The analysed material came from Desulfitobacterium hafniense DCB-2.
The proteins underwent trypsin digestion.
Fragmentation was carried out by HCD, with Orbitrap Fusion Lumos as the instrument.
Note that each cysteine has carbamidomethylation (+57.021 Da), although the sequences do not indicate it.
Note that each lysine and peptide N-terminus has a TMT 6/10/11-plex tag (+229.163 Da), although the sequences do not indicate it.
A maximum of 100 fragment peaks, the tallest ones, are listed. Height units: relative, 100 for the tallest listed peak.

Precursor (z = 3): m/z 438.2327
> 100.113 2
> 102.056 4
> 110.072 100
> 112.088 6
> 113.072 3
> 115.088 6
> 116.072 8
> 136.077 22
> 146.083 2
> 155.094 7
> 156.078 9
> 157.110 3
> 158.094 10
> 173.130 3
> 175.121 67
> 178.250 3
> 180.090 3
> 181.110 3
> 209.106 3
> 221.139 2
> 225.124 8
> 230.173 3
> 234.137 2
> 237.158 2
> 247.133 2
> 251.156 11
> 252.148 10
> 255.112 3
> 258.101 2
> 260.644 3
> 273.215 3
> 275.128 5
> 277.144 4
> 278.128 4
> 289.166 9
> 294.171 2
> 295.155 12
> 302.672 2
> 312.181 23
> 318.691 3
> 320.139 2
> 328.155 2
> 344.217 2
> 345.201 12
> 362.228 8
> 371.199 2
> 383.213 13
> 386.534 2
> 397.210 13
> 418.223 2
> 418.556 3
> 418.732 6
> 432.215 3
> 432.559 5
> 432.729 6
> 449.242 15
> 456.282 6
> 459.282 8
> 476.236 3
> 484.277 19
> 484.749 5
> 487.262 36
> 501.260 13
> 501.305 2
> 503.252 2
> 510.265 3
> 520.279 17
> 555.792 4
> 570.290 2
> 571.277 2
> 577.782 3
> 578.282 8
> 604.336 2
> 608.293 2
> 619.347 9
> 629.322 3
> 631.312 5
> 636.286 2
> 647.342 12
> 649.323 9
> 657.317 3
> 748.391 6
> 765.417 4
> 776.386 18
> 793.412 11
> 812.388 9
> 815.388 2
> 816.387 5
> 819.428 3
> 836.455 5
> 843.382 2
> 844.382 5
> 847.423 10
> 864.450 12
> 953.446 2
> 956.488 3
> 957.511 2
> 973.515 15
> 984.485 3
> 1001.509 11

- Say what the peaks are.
  102.056 (imm. E), 110.072 (imm. H), 112.088 (imm. R-NH3), 136.077 (imm. Y), 157.110 (y1-H2O), 158.094 (y1-NH3), 175.121 (y1), 181.110 (int(AH-CO)), 209.106 (int(AH)), 225.124 (y3^2), 230.173 (intact tag), 247.133 (int(HH-CO)), 251.156 (b2^2), 260.644 (y4^2), 275.128 (int(HH)), 294.171 (y2-H2O), 295.155 (y2-NH3), 312.181 (y2), 345.201 (b1), 397.210 (b4^2), 432.215 (y3-NH3), 432.559 (precursor-NH3^3), 432.729 (b5^2), 449.242 (y3), 476.236 (y7-NH3^2), 484.277 (b2-NH3), 484.749 (y7^2), 501.260 (b6^2), 501.305 (b2), 503.252 (y4-NH3), 520.279 (y4), 631.312 (y5-H2O), 647.342 (b3-NH3), 649.323 (y5), 765.417 (a4), 776.386 (b4-NH3), 793.412 (b4), 812.388 (y6), 836.455 (a5), 847.423 (b5-NH3), 864.450 (b5), 973.515 (a6), 984.485 (b6-NH3), 1001.509 (b6)

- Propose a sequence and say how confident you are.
  DRYEAHHR - near certain

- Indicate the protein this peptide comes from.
  ATPase AAA-2 domain protein (Dhaf_0389, B8G1T3), residues 364 to 371.

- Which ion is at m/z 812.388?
  The signal at m/z 812.388 is annotated y6: the last 6 residues (YEAHHR), charge 1+.

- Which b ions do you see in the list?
  b1, b2, b4, b5 and b6.

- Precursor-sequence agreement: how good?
  Error +9.7 ppm vs. calculated m/z 438.2285.